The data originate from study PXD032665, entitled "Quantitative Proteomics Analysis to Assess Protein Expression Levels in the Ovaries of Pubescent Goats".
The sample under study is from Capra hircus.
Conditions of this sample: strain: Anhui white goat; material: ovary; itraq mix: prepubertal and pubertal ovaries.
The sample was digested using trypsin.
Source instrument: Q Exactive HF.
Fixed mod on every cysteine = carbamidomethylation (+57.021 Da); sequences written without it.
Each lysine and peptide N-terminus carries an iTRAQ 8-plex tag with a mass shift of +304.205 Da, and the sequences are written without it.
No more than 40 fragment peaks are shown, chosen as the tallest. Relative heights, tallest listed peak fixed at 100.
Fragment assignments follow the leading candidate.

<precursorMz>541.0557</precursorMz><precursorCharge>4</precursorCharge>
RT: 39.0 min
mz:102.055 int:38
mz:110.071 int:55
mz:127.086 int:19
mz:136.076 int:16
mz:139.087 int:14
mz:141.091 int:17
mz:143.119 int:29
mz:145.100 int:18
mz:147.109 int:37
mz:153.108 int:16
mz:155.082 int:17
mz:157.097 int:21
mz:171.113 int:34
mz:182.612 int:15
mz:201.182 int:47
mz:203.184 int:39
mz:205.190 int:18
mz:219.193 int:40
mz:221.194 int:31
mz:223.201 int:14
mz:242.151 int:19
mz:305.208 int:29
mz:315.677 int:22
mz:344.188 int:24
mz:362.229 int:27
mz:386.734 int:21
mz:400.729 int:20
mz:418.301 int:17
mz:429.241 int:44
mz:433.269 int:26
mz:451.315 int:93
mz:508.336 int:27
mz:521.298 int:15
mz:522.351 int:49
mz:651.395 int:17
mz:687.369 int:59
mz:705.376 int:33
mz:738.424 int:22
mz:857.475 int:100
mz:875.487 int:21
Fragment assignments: nothing assigned
Putative peptide: none found